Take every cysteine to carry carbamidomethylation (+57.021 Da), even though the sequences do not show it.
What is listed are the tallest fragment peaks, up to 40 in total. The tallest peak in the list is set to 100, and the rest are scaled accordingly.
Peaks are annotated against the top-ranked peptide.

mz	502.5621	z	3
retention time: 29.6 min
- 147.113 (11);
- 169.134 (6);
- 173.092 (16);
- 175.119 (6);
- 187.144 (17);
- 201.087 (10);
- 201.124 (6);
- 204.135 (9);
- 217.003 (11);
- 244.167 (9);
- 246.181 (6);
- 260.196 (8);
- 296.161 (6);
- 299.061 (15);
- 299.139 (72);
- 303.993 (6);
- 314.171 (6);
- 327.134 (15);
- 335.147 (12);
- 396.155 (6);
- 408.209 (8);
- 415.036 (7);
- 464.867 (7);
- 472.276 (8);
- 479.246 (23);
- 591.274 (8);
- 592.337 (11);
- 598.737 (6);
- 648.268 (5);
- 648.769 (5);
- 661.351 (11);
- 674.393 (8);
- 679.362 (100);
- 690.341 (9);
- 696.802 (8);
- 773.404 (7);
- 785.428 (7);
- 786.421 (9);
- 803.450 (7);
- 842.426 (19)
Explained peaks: 335.147 y(2), 696.802 y(11)++, 464.867 y(11)+++, 175.119 y(1), 598.737 y(9)++, 648.769 y(10)++ isotope, 648.268 y(10)++
Potential peptides:
1. IPVTDHTYEDCR [0.90]
Theoretical neutral mass: 1504.6616 Da
Error: +1.9 ppm
Intensity explained: 10%
Bonds covered: 5 of 11
Species: Bos taurus
Neutral mass: 1504.664 Da
Order not fixed by the main ion series: T4-D10
Likely also present: YYSIASSSK/2 at m/z 503.25, with 147.113 y(1), 327.134 b(2), 408.209 y(4), 479.246 y(5), 679.362 y(7), 842.426 y(8)

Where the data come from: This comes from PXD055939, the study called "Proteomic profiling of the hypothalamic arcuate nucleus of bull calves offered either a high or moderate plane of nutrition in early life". Source organism: Bos taurus. The study asks how a high versus moderate plane of nutrition from 2 to 12 weeks of age affects the proteome of the hypothalamic arcuate nucleus in dairy bull calves, in the context of earlier reproductive development. Arcuate nucleus tissue was collected at 12 weeks of age from calves in both diet groups and analysed by label-free proteomics, alongside miRNA and mRNA sequencing. Conditions of this sample: material: hypothalamic arcuate nucleus. The protease here was trypsin. Instrument used: Q Exactive HF. Fragmentation used: HCD.